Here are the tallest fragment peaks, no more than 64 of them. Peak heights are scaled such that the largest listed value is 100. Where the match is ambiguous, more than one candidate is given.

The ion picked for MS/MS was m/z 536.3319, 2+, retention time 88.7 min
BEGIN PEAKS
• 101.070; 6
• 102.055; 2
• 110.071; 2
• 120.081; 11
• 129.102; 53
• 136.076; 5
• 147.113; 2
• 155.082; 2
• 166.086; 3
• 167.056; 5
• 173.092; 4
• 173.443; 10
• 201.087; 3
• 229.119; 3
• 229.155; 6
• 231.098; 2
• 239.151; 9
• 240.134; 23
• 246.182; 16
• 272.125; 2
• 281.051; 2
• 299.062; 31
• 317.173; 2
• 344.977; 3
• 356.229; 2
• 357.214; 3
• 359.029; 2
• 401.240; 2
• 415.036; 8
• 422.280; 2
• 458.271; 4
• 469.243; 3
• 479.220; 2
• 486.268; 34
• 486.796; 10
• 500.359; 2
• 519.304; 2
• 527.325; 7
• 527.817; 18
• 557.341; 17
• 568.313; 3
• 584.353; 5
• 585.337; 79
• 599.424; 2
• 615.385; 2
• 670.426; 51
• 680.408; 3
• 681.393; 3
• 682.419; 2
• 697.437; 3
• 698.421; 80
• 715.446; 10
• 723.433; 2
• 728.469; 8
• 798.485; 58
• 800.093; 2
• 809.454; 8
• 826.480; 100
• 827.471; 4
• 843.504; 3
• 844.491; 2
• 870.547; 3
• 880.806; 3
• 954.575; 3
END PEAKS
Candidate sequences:
* RSIEVLQKV (secure, 99%)
Chemical formula: C47H86N14O14
Mass error: +4.2 ppm
Share of listed intensity explained: 67%
Bond coverage: 5 of 8
Observed mass: 1070.649 Da
Peak identities: 246.182 = y2, 486.268 = b4, 585.337 = b5, 698.421 = b6, 826.480 = b7, 954.575 = b8, 229.155 = y2-NH3, 356.229 = y3-H2O, 357.214 = y3-NH3, 469.243 = b4-NH3, 568.313 = b5-NH3, 680.408 = b6-H2O, 681.393 = b6-NH3, 809.454 = b7-NH3, 458.271 = a4, 557.341 = a5, 670.426 = a6, 798.485 = a7, 527.325 = p-H2O++, 527.817 = p-NH3++, 229.119 = internal-EV, 101.070 = Q immonium, 102.055 = E immonium

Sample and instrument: The sample comes from Homo sapiens. Keep in mind that nobody digested this sample with a protease before measuring it. Mass spectrometer: Orbitrap Fusion.